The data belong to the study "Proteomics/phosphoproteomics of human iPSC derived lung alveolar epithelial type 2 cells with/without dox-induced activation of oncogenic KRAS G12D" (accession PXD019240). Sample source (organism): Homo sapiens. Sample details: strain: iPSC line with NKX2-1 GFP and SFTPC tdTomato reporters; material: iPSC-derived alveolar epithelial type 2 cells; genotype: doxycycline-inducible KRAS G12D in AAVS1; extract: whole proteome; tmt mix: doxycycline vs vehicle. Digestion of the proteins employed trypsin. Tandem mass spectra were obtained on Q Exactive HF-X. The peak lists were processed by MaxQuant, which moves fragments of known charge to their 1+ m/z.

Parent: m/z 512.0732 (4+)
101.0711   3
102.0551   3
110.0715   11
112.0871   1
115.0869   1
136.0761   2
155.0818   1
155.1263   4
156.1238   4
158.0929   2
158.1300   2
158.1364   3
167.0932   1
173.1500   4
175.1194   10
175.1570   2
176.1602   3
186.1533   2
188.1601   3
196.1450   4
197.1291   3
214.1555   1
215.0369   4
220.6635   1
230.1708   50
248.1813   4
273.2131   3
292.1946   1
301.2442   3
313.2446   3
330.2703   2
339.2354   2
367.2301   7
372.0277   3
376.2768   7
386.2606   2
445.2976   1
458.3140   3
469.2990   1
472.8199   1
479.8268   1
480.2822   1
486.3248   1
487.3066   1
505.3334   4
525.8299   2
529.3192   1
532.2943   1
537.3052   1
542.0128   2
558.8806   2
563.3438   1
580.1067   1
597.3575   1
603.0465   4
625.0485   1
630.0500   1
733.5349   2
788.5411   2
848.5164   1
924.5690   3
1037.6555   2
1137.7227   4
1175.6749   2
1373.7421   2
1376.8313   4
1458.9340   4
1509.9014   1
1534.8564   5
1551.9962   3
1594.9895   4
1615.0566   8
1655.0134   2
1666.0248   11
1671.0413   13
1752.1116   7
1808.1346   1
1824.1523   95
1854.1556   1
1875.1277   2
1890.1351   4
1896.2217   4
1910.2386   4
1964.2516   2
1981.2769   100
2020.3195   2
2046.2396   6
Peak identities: y1 at 376.28, y2 at 733.53, b1 at 367.23, b4 at 924.57, b5 at 1037.66, y8-CH4SO at 1615.06, a1 at 339.24, immonium Q at 101.07, immonium E at 102.06, immonium H at 110.07, tag ion at 230.17
First choice: (tmt)-HAEK(tmt)IQM(ox)K(tmt)K(tmt)
Chance of being right: 90%
Modified residues: a TMT 6/10/11-plex tag on the N-terminus, a TMT 6/10/11-plex tag on K4, oxidation on M7, a TMT 6/10/11-plex tag on K8 and a TMT 6/10/11-plex tag on K9; Molecular formula: C80[13C]16H165N19[15N]4O22S; Theoretical neutral mass: 2044.2638 Da; Bonds covered: 5 of 8; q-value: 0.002; From protein: Ribosome biogenesis protein NSA2 homolog (NSA2, O95478); Species: Homo sapiens; Precursor neutral mass: 2044.264 Da